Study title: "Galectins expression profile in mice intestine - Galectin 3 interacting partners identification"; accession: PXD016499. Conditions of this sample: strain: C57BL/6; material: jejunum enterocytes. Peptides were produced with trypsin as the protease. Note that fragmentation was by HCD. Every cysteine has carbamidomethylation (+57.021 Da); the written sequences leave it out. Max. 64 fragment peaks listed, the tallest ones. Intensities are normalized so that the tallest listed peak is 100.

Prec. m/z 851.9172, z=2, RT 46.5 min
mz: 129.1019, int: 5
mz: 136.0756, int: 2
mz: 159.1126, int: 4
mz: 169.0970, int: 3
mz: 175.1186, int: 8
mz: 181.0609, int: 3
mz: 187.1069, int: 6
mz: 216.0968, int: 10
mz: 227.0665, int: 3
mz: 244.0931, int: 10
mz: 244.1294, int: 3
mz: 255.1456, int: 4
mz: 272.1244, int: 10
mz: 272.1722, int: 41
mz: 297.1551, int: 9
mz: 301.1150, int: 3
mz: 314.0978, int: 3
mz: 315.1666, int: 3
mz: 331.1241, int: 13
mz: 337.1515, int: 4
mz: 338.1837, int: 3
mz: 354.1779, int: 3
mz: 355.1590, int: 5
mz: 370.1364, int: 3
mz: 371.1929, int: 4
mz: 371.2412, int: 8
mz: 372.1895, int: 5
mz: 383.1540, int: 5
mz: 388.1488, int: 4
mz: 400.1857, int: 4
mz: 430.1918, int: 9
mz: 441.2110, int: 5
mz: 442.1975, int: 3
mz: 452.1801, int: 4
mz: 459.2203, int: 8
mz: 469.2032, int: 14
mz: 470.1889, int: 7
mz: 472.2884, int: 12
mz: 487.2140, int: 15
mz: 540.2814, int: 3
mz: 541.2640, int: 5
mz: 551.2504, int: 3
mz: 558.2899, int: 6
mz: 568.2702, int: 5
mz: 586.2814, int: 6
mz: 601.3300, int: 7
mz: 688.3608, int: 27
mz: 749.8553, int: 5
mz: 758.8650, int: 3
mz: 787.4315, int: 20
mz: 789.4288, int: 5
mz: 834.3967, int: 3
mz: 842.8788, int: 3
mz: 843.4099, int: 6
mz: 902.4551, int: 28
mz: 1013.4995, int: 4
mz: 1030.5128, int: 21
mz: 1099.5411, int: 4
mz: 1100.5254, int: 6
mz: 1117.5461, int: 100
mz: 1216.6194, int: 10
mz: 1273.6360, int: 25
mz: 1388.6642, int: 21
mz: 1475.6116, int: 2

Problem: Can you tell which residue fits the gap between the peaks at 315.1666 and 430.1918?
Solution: Subtraction gives 115.0252, which matches the residue mass of aspartate (D) (115.0269).

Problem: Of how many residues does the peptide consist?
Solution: Residues: 16.

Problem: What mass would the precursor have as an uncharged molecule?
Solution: Neutral mass = 2 × (m/z − 1.00728) = 1701.820 Da.

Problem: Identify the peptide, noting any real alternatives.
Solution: VSQDGVSQDVSETVPR
Confidence in the match: 99%
Not ruled out: none in contention

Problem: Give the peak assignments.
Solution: 175.1186 = y1 | 272.1722 = y2 | 371.2412 = y3 | 472.2884 = y4 | 601.3300 = y5 | 688.3608 = y6 | 787.4315 = y7 | 902.4551 = y8 | 1030.5128 = y9 | 1117.5461 = y10 | 1216.6194 = y11 | 1273.6360 = y12 | 1388.6642 = y13 | 758.8650 = y14 2+ | 187.1069 = b2 | 315.1666 = b3 | 430.1918 = b4 | 487.2140 = b5 | 586.2814 = b6 | 255.1456 = y2-NH3 | 1099.5411 = y10-H2O | 1100.5254 = y10-NH3 | 749.8553 = y14-H2O 2+ | 169.0970 = b2-H2O | 297.1551 = b3-H2O | 469.2032 = b5-H2O | 470.1889 = b5-NH3 | 568.2702 = b6-H2O | 159.1126 = a2 | 459.2203 = a5 | 558.2899 = a6 | 843.4099 = prec-NH3 2+ | 216.0968 = SQ internal | 244.0931 = QD internal | 244.1294 = GVS internal | 272.1244 = DGV internal | 301.1150 = QDG internal | 331.1241 = SQD internal | 372.1895 = GVSQ internal | 388.1488 = SQDG internal

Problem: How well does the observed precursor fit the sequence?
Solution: m/z (calc) = 851.9158; error = +1.7 ppm.

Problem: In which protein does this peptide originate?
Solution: Myotubularin (Mtm1, Q9Z2C5), residues 22 to 37; the same sequence is also encoded elsewhere (other genes: 2).

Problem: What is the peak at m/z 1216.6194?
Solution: The peak at m/z 1216.6194 is y11: the last 11 residues (VSQDVSETVPR), charge 1+.

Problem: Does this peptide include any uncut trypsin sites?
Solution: None present.